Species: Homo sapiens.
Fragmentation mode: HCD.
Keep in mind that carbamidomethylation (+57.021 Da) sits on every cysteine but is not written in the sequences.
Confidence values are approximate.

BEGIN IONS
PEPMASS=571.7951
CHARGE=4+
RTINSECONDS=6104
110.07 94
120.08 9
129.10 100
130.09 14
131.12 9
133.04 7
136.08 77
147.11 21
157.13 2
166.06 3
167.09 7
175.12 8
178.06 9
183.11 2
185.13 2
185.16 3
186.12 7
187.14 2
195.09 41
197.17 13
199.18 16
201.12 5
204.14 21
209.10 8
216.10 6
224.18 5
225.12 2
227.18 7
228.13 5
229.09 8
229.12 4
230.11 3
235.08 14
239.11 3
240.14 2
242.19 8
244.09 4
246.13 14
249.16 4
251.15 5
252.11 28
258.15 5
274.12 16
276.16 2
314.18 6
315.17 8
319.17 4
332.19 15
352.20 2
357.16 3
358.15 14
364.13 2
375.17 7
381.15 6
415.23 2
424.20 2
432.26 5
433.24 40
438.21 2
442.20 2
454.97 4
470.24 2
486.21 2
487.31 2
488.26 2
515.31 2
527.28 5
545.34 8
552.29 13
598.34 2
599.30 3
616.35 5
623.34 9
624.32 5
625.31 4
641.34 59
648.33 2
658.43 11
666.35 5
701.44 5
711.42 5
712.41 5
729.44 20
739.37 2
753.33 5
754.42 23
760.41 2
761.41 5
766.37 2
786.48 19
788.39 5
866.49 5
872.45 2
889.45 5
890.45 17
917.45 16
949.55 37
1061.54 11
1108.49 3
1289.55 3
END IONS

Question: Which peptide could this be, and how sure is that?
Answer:
  KLCLTLHNNEGSYLAHTQGK (very strong, 99%)

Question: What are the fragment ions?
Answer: 110.07: immonium H | 129.10: y1-H2O | 130.09: y1-NH3 | 133.04: immonium C(cam) | 136.08: immonium Y | 147.11: y1 | 157.13: int LA-CO | 185.13: int LA | 186.12: y2-H2O | 204.14: y2 | 209.10: int AH | 216.10: int NE-CO | 224.18: b2-H2O | 229.09: int NN | 230.11: int TQ | 239.11: int HT | 242.19: b2 | 244.09: int NE | 246.13: int LC-CO | 251.15: int LH | 252.11: int HN | 274.12: int LC | 314.18: y3-H2O | 315.17: y3-NH3 | 332.19: y3 | 352.20: int TLH | 357.16: int CLT-H2O | 375.17: int CLT | 415.23: y4-H2O | 424.20: int HTQG | 433.24: y4 | 438.21: int AHTQ | 487.31: a4 | 488.26: int LCLT | 515.31: b4 | 552.29: y5-H2O | 598.34: b5-H2O | 616.35: b5 | 641.34: y6 | 701.44: a6 | 711.42: b6-H2O | 712.41: b6-NH3 | 729.44: b6 | 754.42: y7 | 866.49: b7 | 1061.54: y10
Probable co-eluting peptide: GHYQLLLSGR, charge 2, m/z 572.32; its peaks: 175.12: y1 | 195.09: b2 | 319.17: y3 | 358.15: b3 | 432.26: y4 | 486.21: b4 | 545.34: y5 | 658.43: y6 | 786.48: y7 | 949.55: y8